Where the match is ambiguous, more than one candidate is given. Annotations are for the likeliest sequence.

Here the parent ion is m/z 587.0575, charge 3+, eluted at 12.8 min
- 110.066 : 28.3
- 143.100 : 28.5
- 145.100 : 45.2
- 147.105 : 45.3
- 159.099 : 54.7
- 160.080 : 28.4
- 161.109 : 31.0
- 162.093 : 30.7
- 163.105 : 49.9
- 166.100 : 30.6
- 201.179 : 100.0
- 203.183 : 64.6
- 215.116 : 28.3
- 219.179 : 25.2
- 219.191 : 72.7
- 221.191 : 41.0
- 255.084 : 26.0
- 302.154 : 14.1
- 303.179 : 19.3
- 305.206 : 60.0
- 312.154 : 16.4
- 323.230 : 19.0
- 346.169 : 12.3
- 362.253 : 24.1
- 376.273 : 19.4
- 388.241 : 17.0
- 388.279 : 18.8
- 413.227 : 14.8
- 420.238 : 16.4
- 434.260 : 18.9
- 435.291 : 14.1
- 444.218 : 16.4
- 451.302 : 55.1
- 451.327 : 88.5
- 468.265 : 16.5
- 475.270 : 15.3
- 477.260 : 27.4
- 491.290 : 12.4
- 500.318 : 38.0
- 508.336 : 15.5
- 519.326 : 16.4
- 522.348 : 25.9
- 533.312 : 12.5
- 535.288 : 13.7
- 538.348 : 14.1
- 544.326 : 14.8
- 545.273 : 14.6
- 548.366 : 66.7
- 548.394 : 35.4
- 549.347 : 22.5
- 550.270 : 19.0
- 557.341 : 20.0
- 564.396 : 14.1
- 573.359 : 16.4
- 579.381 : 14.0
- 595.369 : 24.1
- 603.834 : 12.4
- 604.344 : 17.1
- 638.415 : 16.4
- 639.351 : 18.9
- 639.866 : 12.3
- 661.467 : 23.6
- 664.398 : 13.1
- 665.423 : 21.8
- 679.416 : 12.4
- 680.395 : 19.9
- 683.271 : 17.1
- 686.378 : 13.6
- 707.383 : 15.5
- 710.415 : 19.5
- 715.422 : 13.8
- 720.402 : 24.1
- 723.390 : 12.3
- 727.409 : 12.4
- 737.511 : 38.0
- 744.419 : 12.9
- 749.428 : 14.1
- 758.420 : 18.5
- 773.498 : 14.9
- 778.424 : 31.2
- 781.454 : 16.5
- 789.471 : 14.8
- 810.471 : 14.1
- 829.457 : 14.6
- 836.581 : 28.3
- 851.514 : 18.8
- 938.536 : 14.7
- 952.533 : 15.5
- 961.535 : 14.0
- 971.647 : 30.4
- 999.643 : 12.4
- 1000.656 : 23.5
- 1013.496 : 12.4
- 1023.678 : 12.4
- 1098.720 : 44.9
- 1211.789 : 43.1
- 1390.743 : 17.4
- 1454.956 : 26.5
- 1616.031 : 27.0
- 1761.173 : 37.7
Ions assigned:
m/z 451.33: y1
m/z 548.37: y2
m/z 661.47: y3
m/z 737.51: b1
m/z 836.58: b2
m/z 999.64: b3
m/z 500.32: b3^2
m/z 1098.72: b4
m/z 1211.79: b5
m/z 971.65: a3
Peptide candidates:
1. [+304.2054]-K[+304.2054]VYVLPK[+304.2054] | 98%
Elemental formula: C63[13C]21H143N18[15N]3O18
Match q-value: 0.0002
Order not fixed by the main ion series: none

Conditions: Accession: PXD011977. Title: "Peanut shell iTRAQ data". This sample is of Arachis hypogaea origin. Sample conditions: run type: fraction series; material: shell; extract: high-pH reversed-phase peptide fraction; itraq channels: mixed treatment conditions. Proteins were proteolysed with trypsin. Data were collected on TripleTOF 5600.